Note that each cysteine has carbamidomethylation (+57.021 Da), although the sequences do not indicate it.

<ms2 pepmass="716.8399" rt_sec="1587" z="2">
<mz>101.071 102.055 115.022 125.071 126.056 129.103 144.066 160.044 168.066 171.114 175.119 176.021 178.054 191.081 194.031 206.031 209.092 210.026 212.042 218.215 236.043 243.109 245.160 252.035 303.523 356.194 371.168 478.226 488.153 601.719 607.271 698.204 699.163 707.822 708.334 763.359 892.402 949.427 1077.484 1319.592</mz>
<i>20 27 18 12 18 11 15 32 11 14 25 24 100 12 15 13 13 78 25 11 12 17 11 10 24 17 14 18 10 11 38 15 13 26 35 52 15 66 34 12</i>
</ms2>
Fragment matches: 175.12 (y1) | 478.23 (y4) | 607.27 (y5) | 763.36 (y7) | 892.40 (y8) | 949.43 (y9) | 1077.48 (y10) | 1319.59 (y13) | 171.11 (b2) | 356.19 (b4) | 708.33 (p-17(2+)) | 243.11 (GGQ internal) | 371.17 (GGQQ internal) | 101.07 (immonium Q) | 102.06 (immonium E)
Suggested sequence: IGGQQGEGVESTDR - high, 99%
Mods: none; Mass error: +4.4 ppm; Share of listed intensity explained: 42%; Bonds covered: 9 of 13; Order not fixed by the main ion series: G3-Q4, G8-V9, S11-D13

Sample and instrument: The sample was prepared from Cohnella sp. Sample details: strain: 56 VKM B-36720; genome: JAZDQE000000000; material: culture supernatant (secretome); extract: in-gel tryptic digest. The sample was digested using trypsin. MS2 spectra: HCD, acquired on Q Exactive HF.